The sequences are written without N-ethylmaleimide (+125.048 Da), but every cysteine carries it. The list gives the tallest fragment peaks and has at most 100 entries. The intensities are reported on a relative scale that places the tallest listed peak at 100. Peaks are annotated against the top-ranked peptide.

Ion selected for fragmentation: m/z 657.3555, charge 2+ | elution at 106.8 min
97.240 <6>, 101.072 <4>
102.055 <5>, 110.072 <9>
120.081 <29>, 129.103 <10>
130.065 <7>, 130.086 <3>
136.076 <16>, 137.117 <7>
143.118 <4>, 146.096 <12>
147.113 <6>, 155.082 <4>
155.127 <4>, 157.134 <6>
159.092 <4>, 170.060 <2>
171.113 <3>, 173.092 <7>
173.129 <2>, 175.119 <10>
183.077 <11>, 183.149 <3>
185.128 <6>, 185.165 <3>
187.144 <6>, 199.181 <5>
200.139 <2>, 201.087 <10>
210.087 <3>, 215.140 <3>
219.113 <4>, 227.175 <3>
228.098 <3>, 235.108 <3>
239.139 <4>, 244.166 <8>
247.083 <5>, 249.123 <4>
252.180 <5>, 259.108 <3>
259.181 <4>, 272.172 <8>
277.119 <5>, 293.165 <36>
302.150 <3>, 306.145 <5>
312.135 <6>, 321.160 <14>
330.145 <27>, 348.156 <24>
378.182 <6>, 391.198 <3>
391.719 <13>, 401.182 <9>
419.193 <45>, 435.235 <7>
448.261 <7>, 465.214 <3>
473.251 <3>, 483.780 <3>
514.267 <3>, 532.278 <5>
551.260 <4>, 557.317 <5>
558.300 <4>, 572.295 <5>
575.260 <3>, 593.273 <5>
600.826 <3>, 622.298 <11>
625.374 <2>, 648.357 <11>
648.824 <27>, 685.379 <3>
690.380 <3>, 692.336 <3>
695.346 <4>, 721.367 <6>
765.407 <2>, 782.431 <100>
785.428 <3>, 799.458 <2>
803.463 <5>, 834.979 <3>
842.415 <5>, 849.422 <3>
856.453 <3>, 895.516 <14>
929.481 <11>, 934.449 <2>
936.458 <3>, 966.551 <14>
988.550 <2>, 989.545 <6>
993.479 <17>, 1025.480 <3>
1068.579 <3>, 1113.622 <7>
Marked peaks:
- 175.119: y1
- 272.172: y2
- 435.235: y3
- 572.295: y4
- 685.379: y5
- 782.431: y6
- 391.719: y6^2+
- 895.516: y7
- 448.261: y7^2+
- 966.551: y8
- 483.780: y8^2+
- 1113.622: y9
- 557.317: y9^2+
- 600.826: y10^2+
- 201.087: b2
- 348.156: b3
- 419.193: b4
- 532.278: b5
- 765.407: y6-17
- 183.077: b2-18
- 330.145: b3-18
- 401.182: b4-18
- 514.267: b5-18
- 173.092: a2
- 391.198: a4
- 157.134: internal AL-28
- 185.128: internal AL
- 219.113: internal FA
- 235.108: internal SF
- 306.145: internal SFA
- 110.072: Imm-H
- 120.081: Imm-F
- 136.076: Imm-Y
Best candidate: [Acetyl]-ASFALPLHYPR, 0.80
Measured neutral mass: 1312.696 Da

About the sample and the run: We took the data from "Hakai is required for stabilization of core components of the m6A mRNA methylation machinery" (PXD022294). Sample source (organism): Drosophila melanogaster. The sample: strain: S2R+; material: cells; silac mix: Hakai knockdown (heavy) vs lacZ control knockdown (light), forward. Protease used: trypsin. The peptide ions were fragmented by HCD; the mass spectrometer was Q Exactive Plus.